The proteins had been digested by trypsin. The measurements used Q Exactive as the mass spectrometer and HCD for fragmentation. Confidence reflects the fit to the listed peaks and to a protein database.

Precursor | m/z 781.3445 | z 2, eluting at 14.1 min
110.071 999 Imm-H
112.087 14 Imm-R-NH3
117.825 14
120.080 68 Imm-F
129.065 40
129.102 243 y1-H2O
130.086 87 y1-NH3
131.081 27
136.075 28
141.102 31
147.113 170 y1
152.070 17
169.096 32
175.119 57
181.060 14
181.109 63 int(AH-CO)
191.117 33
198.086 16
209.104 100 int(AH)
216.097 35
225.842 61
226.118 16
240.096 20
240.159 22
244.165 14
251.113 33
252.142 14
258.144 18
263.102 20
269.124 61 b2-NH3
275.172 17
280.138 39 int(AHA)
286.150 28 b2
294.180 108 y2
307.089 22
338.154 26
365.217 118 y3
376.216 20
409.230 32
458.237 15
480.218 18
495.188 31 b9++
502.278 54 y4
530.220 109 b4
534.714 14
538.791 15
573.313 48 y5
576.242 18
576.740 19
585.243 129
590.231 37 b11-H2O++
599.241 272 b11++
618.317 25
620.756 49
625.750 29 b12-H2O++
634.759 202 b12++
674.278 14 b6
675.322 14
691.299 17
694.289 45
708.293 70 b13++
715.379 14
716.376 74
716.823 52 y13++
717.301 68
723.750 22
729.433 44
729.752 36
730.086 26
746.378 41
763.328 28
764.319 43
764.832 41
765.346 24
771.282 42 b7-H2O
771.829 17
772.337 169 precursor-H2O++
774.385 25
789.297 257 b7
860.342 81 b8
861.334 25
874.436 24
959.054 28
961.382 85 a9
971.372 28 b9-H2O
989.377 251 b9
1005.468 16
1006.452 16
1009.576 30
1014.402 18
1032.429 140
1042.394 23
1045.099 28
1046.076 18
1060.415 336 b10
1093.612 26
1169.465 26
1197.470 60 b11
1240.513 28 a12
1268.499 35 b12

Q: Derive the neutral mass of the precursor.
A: That works out to 1560.674 Da: (m/z − 1.00728) × 2.

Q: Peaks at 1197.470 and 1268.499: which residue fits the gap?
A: The spacing comes out at 71.029. That corresponds to alanine (A), residue mass 71.037.

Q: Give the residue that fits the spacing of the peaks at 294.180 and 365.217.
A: A difference of 71.037 is observed; it matches alanine (A), residue mass 71.037.

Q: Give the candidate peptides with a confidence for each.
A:
1. EREDSGDAEAHAFK (confidence 99%)

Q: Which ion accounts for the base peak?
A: At m/z 110.071: Imm-H, corresponding to the immonium ion of histidine.

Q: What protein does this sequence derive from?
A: Bromodomain-containing protein 7 (BRD7, Q9NPI1), residues 275 to 288.

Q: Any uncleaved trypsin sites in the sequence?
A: It contains 1, located after R2.

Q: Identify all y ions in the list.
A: y1, y2, y3, y4, y5 and y13.